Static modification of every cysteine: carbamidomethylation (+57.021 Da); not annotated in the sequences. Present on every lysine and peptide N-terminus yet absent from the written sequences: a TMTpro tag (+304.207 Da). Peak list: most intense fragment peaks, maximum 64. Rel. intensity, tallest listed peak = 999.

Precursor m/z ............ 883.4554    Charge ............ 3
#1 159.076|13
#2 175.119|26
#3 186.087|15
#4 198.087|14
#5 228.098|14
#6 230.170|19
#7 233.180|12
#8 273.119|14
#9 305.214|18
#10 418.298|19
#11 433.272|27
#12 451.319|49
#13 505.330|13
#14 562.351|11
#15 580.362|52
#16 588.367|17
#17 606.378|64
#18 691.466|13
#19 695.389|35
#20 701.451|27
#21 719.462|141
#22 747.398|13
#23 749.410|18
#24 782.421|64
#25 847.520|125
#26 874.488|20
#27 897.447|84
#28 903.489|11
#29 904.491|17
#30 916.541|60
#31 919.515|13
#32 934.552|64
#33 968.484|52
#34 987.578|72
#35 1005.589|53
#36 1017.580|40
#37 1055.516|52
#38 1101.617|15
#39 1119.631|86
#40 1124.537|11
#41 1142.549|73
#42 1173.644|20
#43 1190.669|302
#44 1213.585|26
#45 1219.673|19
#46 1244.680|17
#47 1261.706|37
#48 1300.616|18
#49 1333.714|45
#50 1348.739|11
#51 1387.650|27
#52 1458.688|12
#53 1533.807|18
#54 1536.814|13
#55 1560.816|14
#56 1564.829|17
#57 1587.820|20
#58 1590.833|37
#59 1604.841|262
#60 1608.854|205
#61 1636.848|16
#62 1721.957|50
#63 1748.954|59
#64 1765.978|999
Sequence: LSTIQSANAASSASSADSDEK (99%)
PTMs: only the fixed ones
Elemental formula: C96[13C]14H184N26[15N]4O44
Calculated mass: 2647.3434 Da
Error: +0.4 ppm
Share of listed intensity explained: 47%
Stretches of unproven order: none
Interpreted peaks:
#1 159.076|13 (internal SA)
#2 175.119|26 (unknown)
#3 186.087|15 (internal AN)
#4 198.087|14 (unknown)
#5 228.098|14 (unknown)
#6 230.170|19 (unknown)
#7 233.180|12 (unknown)
#8 273.119|14 (internal SAN)
#9 305.214|18 (tag ion)
#10 418.298|19 (b1)
#11 433.272|27 (unknown)
#12 451.319|49 (y1)
#13 505.330|13 (b2)
#14 562.351|11 (y2-H2O)
#15 580.362|52 (y2)
#16 588.367|17 (b3-H2O)
#17 606.378|64 (b3)
#18 691.466|13 (a4)
#19 695.389|35 (y3)
#20 701.451|27 (b4-H2O)
#21 719.462|141 (b4)
#22 747.398|13 (unknown)
#23 749.410|18 (unknown)
#24 782.421|64 (y4)
#25 847.520|125 (b5)
#26 874.488|20 (unknown)
#27 897.447|84 (y5)
#28 903.489|11 (unknown)
#29 904.491|17 (unknown)
#30 916.541|60 (b6-H2O)
#31 919.515|13 (unknown)
#32 934.552|64 (b6)
#33 968.484|52 (y6)
#34 987.578|72 (b7-H2O)
#35 1005.589|53 (b7)
#36 1017.580|40 (unknown)
#37 1055.516|52 (y7)
#38 1101.617|15 (b8-H2O)
#39 1119.631|86 (b8)
#40 1124.537|11 (y8-H2O)
#41 1142.549|73 (y8)
#42 1173.644|20 (b9-NH3)
#43 1190.669|302 (b9)
#44 1213.585|26 (y9)
#45 1219.673|19 (unknown)
#46 1244.680|17 (b10-NH3)
#47 1261.706|37 (b10)
#48 1300.616|18 (y10)
#49 1333.714|45 (unknown)
#50 1348.739|11 (b11)
#51 1387.650|27 (y11)
#52 1458.688|12 (y12)
#53 1533.807|18 (unknown)
#54 1536.814|13 (unknown)
#55 1560.816|14 (unknown)
#56 1564.829|17 (unknown)
#57 1587.820|20 (unknown)
#58 1590.833|37 (unknown)
#59 1604.841|262 (unknown)
#60 1608.854|205 (unknown)
#61 1636.848|16 (unknown)
#62 1721.957|50 (unknown)
#63 1748.954|59 (unknown)
#64 1765.978|999 (unknown)

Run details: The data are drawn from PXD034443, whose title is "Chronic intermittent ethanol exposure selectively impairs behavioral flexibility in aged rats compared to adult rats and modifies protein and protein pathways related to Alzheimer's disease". The sample analysed here came from Rattus norvegicus. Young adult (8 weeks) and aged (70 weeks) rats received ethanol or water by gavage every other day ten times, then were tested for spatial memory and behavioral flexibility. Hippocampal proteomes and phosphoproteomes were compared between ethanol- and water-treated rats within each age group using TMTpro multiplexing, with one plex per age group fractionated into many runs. enzyme=trypsin. Analysis was carried out on Q Exactive HF.